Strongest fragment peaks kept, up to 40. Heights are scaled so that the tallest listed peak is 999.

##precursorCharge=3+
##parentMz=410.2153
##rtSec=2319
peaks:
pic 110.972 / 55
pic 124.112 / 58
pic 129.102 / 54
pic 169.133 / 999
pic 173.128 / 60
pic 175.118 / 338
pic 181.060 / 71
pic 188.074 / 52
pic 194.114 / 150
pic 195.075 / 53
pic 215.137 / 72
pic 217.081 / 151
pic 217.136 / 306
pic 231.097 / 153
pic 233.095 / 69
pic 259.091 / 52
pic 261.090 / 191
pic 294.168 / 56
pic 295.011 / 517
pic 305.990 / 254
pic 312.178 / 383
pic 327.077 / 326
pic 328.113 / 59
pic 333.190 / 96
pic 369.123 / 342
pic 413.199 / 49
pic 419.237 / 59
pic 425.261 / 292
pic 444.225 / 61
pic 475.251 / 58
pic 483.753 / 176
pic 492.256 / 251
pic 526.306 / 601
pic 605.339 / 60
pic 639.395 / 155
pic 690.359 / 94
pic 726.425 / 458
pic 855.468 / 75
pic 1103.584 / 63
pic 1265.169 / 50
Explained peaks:
- 526.306: y4
- 726.425: y6
- 312.178: y2
- 175.118: y1
- 217.136: a2
- 425.261: y3
- 483.753: y8-H2O++
- 639.395: y5
- 855.468: y7
- 419.237: y7-H2O++
- 294.168: y2-H2O
Match: LMQ(+0.98)ESLTLHR (99%)
Modifications: deamidation on Q3
Error: -3.3 ppm
Intensity explained: 39%
Backbone bonds with an ion: 7 of 9
Source protein: Serotonin N-acetyltransferase (AANAT, Q16613)
Location: 104-113
Species: Homo sapiens

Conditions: Derived from Homo sapiens. The protease used was trypsin. The experiment used HCD for fragmentation.